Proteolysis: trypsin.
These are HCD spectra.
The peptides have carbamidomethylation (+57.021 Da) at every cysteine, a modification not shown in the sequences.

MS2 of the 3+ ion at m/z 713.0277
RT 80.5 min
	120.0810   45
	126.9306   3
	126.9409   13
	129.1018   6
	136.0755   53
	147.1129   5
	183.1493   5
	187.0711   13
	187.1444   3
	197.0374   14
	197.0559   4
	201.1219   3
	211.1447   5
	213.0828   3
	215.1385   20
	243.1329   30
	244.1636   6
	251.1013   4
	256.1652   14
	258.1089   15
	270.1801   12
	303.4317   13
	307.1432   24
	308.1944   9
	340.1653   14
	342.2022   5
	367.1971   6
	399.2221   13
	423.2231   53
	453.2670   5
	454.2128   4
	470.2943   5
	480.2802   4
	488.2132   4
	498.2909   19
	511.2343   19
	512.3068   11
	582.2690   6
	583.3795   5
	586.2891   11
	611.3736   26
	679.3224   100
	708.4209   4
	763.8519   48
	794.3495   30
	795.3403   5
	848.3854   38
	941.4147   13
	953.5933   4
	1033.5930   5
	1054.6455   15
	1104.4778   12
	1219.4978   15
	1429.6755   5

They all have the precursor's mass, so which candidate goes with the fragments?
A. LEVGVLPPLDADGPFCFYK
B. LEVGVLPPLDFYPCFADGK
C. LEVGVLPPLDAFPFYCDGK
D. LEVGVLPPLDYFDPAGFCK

D, LEVGVLPPLDYFDPAGFCK. b and y ion matches: 11 for A, 12 for B, 11 for C and 19 for D.

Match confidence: 0.99
Fragment ions: {"120.0810": "F immonium", "129.1018": "y1-H2O", "136.0755": "Y immonium", "147.1129": "y1", "183.1493": "int. LP-CO", "211.1447": "int. LP", "215.1385": "a2", "243.1329": "b2", "256.1652": "int. VGV", "270.1801": "int. GVL", "307.1432": "y2", "308.1944": "int. LPP", "340.1653": "y6++", "342.2022": "b3", "399.2221": "b4", "423.2231": "int. PPLD", "454.2128": "y3", "470.2943": "a5", "480.2802": "b5-H2O", "498.2909": "b5", "511.2343": "y4", "582.2690": "y5", "583.3795": "a6", "586.2891": "int. PPLDY", "611.3736": "b6", "679.3224": "y6", "708.4209": "b7", "763.8519": "y13++", "794.3495": "y7", "941.4147": "y8", "1033.5930": "b10", "1104.4778": "y9", "1219.4978": "y10"}